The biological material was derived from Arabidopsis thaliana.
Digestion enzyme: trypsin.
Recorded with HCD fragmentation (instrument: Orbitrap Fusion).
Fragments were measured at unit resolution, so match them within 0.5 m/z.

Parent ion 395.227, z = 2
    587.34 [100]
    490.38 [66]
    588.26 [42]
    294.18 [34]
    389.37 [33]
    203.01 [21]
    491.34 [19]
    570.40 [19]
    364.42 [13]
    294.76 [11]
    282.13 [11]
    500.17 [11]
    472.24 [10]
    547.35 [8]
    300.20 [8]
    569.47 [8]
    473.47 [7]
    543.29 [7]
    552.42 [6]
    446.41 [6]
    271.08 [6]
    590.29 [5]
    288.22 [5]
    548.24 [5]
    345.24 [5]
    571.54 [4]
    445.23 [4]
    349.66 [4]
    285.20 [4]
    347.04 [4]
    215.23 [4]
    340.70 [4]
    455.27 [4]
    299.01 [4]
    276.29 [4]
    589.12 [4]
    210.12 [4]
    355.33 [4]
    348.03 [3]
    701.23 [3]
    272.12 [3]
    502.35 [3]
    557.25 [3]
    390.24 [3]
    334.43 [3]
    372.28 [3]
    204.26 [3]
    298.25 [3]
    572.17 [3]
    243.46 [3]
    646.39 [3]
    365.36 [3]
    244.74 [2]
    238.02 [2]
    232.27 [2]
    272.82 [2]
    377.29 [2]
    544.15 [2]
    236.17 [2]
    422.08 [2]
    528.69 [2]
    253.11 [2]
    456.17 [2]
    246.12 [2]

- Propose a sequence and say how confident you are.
  TTPTTIR - probable, 90%

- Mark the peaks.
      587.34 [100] [y5]
    490.38 [66] [y4]
    588.26 [42] [y5 iso1]
    294.18 [34] [y5^2+]
    389.37 [33] [y3]
    203.01 [21] [b2]
    491.34 [19] [y4 iso1]
    570.40 [19] [y5-NH3]
    364.42 [13] [?]
    294.76 [11] [?]
    282.13 [11] [b3-H2O]
    500.17 [11] [?]
    472.24 [10] [y4-H2O]
    547.35 [8] [?]
    300.20 [8] [b3]
    569.47 [8] [?]
    473.47 [7] [?]
    543.29 [7] [?]
    552.42 [6] [?]
    446.41 [6] [?]
    271.08 [6] [?]
    590.29 [5] [?]
    288.22 [5] [y2]
    548.24 [5] [?]
    345.24 [5] [?]
    571.54 [4] [y5-NH3 iso1]
    445.23 [4] [?]
    349.66 [4] [?]
    285.20 [4] [?]
    347.04 [4] [?]
    215.23 [4] [?]
    340.70 [4] [?]
    455.27 [4] [?]
    299.01 [4] [?]
    276.29 [4] [?]
    589.12 [4] [?]
    210.12 [4] [?]
    355.33 [4] [?]
    348.03 [3] [?]
    701.23 [3] [?]
    272.12 [3] [?]
    502.35 [3] [b5]
    557.25 [3] [?]
    390.24 [3] [y3 iso1]
    334.43 [3] [?]
    372.28 [3] [y3-NH3]
    204.26 [3] [?]
    298.25 [3] [?]
    572.17 [3] [?]
    243.46 [3] [?]
    646.39 [3] [?]
    365.36 [3] [?]
    244.74 [2] [?]
    238.02 [2] [?]
    232.27 [2] [?]
    272.82 [2] [?]
    377.29 [2] [?]
    544.15 [2] [?]
    236.17 [2] [?]
    422.08 [2] [?]
    528.69 [2] [?]
    253.11 [2] [?]
    456.17 [2] [?]
    246.12 [2] [?]

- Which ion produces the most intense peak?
  m/z: 587.34 | Ion: y5 | Description: the last 5 residues (PTTIR), charge 1+

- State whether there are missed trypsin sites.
  No site was missed.